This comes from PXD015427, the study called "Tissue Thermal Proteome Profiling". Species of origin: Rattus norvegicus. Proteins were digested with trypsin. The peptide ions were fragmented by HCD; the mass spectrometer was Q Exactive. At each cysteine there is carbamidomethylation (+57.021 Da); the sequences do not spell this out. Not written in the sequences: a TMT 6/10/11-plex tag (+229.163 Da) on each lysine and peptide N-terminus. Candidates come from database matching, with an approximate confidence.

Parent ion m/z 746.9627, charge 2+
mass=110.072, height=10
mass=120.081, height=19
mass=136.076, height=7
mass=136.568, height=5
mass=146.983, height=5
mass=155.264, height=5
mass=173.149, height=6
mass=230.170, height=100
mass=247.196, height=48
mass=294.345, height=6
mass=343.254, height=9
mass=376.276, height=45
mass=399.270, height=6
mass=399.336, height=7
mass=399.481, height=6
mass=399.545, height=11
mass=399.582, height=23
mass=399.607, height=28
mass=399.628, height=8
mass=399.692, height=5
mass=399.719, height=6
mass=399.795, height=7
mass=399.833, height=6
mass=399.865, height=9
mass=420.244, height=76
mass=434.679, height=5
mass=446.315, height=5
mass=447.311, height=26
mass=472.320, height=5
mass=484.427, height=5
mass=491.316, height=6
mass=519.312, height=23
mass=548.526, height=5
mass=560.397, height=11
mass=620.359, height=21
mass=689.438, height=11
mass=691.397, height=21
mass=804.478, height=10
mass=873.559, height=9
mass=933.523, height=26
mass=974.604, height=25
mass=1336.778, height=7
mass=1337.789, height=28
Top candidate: W(+3.99)VTALELAK
Reliability: 90%
PTMs: oxidation to kynurenine on W1
Error: +2.8 ppm
Bonds covered: 8 of 8
Organism: Rattus norvegicus
Residues the ladder does not order: none
Annotation: y1 376.276; y2 447.311; y3 560.397; y4 689.438; y6 873.559; y7 974.604; b1 420.244; b2 519.312; b3 620.359; b4 691.397; b5 804.478; b6 933.523; a2 491.316; whole tag 230.170